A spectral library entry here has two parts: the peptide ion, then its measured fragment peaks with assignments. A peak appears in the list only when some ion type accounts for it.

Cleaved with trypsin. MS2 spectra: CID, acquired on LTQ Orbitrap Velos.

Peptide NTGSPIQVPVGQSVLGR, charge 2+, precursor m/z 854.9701
m/z 339.201 I 17 internal PIQ
m/z 342.141 I 12 b4-18
m/z 345.225 I 23 y3
m/z 360.152 I 30 b4
m/z 438.270 I 17 internal PIQV
m/z 531.324 I 44 y5
m/z 552.279 I 38 b6-18
m/z 553.263 I 15 b6-17
m/z 570.288 I 30 b6
m/z 675.398 I 275 y13^2+
m/z 680.333 I 42 b7-18
m/z 681.324 I 51 b7-17
m/z 698.345 I 36 b7
m/z 716.405 I 99 y7
m/z 718.913 I 43 y14^2+
m/z 747.425 I 93 y15^2+
m/z 779.404 I 243 b8-18
m/z 780.392 I 326 b8-17
m/z 788.941 I 17 y16-18^2+
m/z 797.413 I 230 b8
m/z 797.943 I 36 y16^2+
m/z 894.509 I 26 y9-18
m/z 895.501 I 10 y9-17
m/z 912.526 I 999 y9
m/z 993.534 I 47 b10
m/z 1011.594 I 168 y10
m/z 1139.652 I 116 y11
m/z 1178.611 I 16 b12
m/z 1349.787 I 142 y13
m/z 1364.706 I 19 b14
m/z 1460.777 I 10 b15-17
m/z 1477.806 I 21 b15
Chance of being right: 99%

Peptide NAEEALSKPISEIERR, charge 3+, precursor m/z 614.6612
m/z 186.088 I 25 b2
m/z 259.092 I 29 internal EE
m/z 287.176 I 32 y4^2+
m/z 297.118 I 28 b3-18
m/z 298.101 I 34 b3-17
m/z 315.130 I 120 b3
m/z 330.128 I 39 internal AEE
m/z 331.218 I 52 y2
m/z 427.144 I 29 b4-17
m/z 444.171 I 61 b4
m/z 498.182 I 53 b5-17
m/z 509.953 I 74 y13^3+
m/z 515.211 I 57 b5
m/z 552.968 I 291 y14^3+
m/z 564.331 I 105 y9^2+
m/z 576.648 I 255 y15^3+
m/z 664.388 I 486 y11^2+
m/z 699.906 I 728 y12^2+
m/z 755.423 I 73 y13-18^2+
m/z 764.428 I 909 y13^2+
m/z 819.945 I 94 y14-18^2+
m/z 820.442 I 107 y14-17^2+
m/z 825.927 I 29 b15-17^2+
m/z 828.948 I 999 y14^2+
m/z 834.430 I 33 b15^2+
m/z 864.469 I 49 y15^2+
Chance of being right: 99%

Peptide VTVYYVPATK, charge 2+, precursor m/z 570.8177
m/z 173.128 I 63 a2
m/z 183.113 I 58 b2-18
m/z 201.123 I 132 b2
m/z 282.181 I 522 b3-18
m/z 364.186 I 33 internal TVY
m/z 416.250 I 635 y4
m/z 435.261 I 188 a4
m/z 445.244 I 50 b4-18
m/z 463.254 I 301 b4
m/z 470.761 I 534 y8^2+
m/z 515.319 I 376 y5
m/z 521.287 I 71 y9^2+
m/z 598.322 I 39 a5
m/z 608.307 I 157 b5-18
m/z 626.320 I 183 b5
m/z 678.382 I 755 y6
m/z 707.379 I 165 b6-18
m/z 725.386 I 273 b6
m/z 841.446 I 999 y7
m/z 940.512 I 659 y8
Chance of being right: 99%